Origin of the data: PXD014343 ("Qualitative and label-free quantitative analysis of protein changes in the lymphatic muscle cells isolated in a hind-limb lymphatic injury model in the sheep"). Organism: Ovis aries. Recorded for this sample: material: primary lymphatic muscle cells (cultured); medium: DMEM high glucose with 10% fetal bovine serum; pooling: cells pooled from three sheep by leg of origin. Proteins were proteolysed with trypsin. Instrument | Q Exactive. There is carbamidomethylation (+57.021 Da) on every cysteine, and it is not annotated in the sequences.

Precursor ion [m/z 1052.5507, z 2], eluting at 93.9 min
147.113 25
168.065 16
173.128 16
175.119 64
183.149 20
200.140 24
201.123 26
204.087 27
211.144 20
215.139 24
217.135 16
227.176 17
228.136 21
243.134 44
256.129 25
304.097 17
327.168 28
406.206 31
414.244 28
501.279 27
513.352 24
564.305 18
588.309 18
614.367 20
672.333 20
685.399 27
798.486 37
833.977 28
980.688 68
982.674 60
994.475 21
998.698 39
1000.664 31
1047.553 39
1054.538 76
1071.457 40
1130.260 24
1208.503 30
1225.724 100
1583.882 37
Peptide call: GFGGAMTDAASLNILALSPAAR 90%
Modified residues: none; Elemental formula: C91H150N26O29S; Calculated mass: 2103.0783 Da; Precursor error: +4.1 ppm; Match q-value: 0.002
Fragment annotation: y1 (175.12), int(SPA) (256.13), int(SPAA) (327.17), y4 (414.24), y5 (501.28), y6 (614.37), y7 (685.40), y8 (798.49), y12 (1225.72), y16 (1583.88)